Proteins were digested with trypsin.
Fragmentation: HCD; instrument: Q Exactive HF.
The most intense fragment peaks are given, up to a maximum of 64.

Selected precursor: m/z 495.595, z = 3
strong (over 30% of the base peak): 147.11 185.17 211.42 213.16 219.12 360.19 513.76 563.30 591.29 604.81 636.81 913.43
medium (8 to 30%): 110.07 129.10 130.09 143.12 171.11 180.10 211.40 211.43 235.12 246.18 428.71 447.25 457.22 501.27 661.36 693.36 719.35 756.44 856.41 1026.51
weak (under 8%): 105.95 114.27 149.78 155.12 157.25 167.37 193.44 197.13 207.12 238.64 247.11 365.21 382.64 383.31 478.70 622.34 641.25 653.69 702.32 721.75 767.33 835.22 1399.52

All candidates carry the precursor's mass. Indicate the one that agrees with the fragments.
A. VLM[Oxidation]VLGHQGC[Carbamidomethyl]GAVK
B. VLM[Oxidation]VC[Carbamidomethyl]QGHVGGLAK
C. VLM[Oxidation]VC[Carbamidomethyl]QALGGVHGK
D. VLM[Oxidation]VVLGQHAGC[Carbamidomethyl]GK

A: VLM[Oxidation]VLGHQGC[Carbamidomethyl]GAVK.

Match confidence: very strong
Matched peaks: a2 = 185.17, y12²⁺ = 636.81, y11²⁺ = 563.30, y1 = 147.11, y12-CH4SO²⁺ = 604.81, y10²⁺ = 513.76, y9 = 913.43, y6 = 591.29, b2 = 213.16, b3 = 360.19, M[Oxidation]V-CO internal = 219.12, y1-H2O = 129.10, y7 = 719.35, imm. H = 110.07, LG-CO internal = 143.12, y10 = 1026.51, y1-NH3 = 130.09, y13-CH4SO²⁺ = 661.36, y8²⁺ = 428.71, y2 = 246.18, y13²⁺ = 693.36, y9²⁺ = 457.22, y8 = 856.41, LG internal = 171.11, y7-NH3 = 702.32, M[Oxidation]V internal = 247.11